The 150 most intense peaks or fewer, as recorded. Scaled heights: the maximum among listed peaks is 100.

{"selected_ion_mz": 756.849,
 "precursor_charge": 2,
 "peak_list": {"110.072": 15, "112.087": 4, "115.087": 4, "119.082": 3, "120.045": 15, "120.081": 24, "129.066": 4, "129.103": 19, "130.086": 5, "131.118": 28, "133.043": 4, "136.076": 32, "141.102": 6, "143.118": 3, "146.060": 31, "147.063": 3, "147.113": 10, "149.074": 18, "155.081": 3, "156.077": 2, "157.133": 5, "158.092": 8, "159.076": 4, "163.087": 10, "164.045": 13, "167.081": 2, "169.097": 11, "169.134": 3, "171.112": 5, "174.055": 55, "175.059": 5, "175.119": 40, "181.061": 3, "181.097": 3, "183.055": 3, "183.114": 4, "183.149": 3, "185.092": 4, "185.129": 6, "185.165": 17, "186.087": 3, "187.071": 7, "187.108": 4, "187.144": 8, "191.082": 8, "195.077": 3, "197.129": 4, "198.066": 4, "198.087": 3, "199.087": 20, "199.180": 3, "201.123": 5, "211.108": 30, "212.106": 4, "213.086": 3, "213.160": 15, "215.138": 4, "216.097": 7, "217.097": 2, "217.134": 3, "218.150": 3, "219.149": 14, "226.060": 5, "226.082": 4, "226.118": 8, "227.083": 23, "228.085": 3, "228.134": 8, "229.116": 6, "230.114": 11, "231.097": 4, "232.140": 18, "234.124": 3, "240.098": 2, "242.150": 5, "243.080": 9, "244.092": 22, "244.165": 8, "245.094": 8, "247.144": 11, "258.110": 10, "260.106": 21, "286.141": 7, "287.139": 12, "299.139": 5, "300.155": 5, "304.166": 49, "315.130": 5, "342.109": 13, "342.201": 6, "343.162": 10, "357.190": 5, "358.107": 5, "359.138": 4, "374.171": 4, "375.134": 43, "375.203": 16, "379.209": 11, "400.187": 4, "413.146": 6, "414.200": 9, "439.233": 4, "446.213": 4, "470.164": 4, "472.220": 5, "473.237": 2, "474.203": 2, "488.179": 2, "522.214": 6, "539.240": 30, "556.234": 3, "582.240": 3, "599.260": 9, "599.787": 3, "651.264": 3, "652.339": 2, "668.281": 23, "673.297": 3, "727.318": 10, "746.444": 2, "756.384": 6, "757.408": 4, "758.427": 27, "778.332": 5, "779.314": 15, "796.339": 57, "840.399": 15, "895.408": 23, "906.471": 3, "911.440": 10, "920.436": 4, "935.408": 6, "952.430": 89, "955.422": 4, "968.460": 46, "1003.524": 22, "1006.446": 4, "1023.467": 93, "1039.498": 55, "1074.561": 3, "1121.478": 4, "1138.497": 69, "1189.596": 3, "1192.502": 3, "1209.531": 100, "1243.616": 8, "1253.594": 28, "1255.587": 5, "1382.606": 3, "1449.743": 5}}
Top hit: MQDVAGALQC[Carbamidomethyl]YTR
Probability: 99%
Mods: carbamidomethylation on C10; Backbone bonds with an ion: 10 of 12; Precursor neutral mass: 1511.683 Da; Termini: one end was not made by the enzyme; Order not shown by the fragments: M1-Q2, Y11-T12
Peak annotations: 112.09 is imm(R-NH3), 133.04 is imm(C(cam)), 136.08 is imm(Y), 158.09 is y1-NH3, 175.12 is y1, 243.08 is b2-NH3, 260.11 is b2, 358.11 is b3-NH3, 375.13 is b3, 439.23 is y3, 474.20 is b4, 582.24 is y4-NH3, 599.26 is y4, 673.30 is b7, 727.32 is y5, 840.40 is y6, 911.44 is y7, 968.46 is y8, 1039.50 is y9, 1253.59 is y11

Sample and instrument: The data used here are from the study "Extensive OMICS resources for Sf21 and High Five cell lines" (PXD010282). Species listed for the study: Spodoptera frugiperda and Trichoplusia ni. Cleavage enzyme: trypsin. The peak lists were processed by MaxQuant, which moves fragments of known charge to their 1+ m/z.